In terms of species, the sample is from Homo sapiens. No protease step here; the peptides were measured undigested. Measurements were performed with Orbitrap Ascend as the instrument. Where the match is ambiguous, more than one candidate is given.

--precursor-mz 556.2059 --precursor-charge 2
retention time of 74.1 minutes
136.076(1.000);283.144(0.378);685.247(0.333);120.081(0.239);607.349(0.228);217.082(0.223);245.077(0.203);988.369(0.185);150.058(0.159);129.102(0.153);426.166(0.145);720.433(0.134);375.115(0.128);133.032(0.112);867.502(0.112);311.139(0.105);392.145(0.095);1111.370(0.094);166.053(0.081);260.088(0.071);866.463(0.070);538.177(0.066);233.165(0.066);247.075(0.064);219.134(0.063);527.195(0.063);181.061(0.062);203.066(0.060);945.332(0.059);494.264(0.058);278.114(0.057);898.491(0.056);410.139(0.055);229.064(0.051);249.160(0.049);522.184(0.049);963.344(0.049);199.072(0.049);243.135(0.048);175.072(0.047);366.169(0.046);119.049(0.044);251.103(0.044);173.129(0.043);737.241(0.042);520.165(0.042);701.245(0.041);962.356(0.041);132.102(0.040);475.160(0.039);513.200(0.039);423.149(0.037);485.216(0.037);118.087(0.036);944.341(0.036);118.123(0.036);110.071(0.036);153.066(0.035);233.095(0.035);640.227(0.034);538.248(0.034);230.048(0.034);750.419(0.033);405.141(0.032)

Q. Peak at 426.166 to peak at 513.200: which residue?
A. gap=87.034; residue=serine (S); residue mass=87.032

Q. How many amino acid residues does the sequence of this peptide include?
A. Its length is 9 residues.

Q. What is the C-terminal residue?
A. Methionine, M.

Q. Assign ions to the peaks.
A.
136.076: imm. Y
283.144: a2
685.247: b6
120.081: imm. F
150.058: y1
426.166: b3
375.115: internal DSGD
311.139: b2
260.088: internal DSG
247.075: y2-NH3
203.066: internal DS
945.332: b8-NH3
278.114: internal YN
410.139: y3-NH3
175.072: internal DS-CO
962.356: b8
513.200: b4
423.149: internal SGDY
944.341: b8-H2O

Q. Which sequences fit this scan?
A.
1. YFDSGDYNM (prob. 99%)